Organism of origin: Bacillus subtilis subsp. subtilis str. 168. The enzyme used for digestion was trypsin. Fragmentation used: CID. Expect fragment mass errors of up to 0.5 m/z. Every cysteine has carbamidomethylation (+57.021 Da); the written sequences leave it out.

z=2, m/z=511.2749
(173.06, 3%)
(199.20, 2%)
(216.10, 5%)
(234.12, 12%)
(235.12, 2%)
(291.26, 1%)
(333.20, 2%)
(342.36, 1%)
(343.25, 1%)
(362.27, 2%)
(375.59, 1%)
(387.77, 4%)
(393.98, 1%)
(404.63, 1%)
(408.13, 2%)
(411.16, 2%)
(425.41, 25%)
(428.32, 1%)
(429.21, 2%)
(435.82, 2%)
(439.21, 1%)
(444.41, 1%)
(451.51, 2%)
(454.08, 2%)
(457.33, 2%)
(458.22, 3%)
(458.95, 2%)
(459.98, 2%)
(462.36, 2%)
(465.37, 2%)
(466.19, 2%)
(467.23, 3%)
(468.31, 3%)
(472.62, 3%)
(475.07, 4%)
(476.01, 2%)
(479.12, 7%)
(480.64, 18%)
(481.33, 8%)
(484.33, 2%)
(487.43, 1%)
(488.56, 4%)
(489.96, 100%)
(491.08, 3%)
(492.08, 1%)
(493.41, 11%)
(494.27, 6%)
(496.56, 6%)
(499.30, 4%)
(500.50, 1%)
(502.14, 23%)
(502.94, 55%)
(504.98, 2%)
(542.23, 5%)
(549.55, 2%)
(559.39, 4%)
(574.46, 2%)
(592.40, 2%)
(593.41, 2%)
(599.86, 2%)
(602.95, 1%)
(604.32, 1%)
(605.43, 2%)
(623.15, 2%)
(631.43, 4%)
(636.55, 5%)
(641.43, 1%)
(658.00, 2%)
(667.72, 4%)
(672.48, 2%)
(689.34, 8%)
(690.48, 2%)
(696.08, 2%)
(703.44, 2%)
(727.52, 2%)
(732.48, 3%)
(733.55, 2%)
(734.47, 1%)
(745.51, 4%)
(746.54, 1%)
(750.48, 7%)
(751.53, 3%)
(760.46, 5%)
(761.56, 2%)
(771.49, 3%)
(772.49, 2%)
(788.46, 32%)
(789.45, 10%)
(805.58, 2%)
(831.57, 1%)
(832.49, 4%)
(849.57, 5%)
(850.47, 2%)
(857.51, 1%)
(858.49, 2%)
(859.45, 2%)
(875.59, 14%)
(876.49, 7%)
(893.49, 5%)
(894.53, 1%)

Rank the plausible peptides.
* [+43.0058]-EVNRFVSK (confidence 90%)

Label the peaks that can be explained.
234.12 [y2+], 333.20 [y3+], 636.55 [y5+], 750.48 [y6+], 849.57 [y7+], 425.41 [y7++], 173.06 [b1+], 542.23 [b4+], 689.34 [b5+], 788.46 [b6+], 875.59 [b7+], 216.10 [y2-H2O+], 462.36 [y4-H2O+], 732.48 [y6-H2O+], 832.49 [y7-NH3+], 771.49 [b6-NH3+], 858.49 [b7-NH3+], 502.14 [precursor-H2O++], 690.48 [b5+ iso1], 733.55 [y6-H2O+ iso1], 751.53 [y6+ iso1], 772.49 [b6-NH3+ iso1], 789.45 [b6+ iso1], 850.47 [y7+ iso1], 859.45 [b7-NH3+ iso1], 876.49 [b7+ iso1]

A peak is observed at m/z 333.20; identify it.
m/z 333.20 is due to y3+, that is, the last 3 residues (VSK), charge 1+.